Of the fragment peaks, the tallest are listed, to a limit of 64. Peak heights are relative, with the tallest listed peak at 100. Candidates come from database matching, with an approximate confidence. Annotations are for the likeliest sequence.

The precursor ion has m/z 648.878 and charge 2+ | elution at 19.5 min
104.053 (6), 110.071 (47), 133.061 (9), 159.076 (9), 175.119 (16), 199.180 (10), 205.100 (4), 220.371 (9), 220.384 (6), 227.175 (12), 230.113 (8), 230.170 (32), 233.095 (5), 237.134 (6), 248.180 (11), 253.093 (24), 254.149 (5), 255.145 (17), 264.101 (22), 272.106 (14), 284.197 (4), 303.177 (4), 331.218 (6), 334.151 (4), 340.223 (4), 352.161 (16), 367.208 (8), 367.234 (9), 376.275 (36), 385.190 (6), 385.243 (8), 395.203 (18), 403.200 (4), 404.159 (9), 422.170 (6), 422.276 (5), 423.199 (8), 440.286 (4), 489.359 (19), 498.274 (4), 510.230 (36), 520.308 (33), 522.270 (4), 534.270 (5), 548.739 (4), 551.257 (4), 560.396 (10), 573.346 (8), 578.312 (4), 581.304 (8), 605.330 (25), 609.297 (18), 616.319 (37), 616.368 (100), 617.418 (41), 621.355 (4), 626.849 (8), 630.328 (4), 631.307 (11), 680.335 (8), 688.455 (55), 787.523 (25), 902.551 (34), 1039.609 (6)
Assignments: y1 376.275 | y2 489.359 | y3 560.396 | y4 617.418 | y5 688.455 | y6 787.523 | y7 902.551 | y8 1039.609 | y8++ 520.308 | b2 159.076 | b4 395.203 | b5 510.230 | b6 609.297 | b7 680.335 | a4 367.208 | a6 581.304 | internal-VH 237.134 | internal-HD 253.093 | internal-VHD 352.161 | internal-AVHD 423.199 | H immonium 110.071 | intact tag 230.170
Assignment: SAVHDVAGALK(tmt) (firm)
Chemical formula: C54[13C]4H98N15[15N]O17 | Calculated mass: 1295.7400 Da | Matched intensity: 53% | Bonds covered: 9 of 10 | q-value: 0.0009 | Source protein: Alanine--tRNA ligase (alaS, A0ABX6NMT4) | Residues: 721-731 | Taxon: Oceanidesulfovibrio marinus | Measured neutral mass: 1295.741 Da

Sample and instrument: The biological material was derived from Oceanidesulfovibrio marinus. The protease here was trypsin. Run on Q Exactive Plus, fragmented with HCD.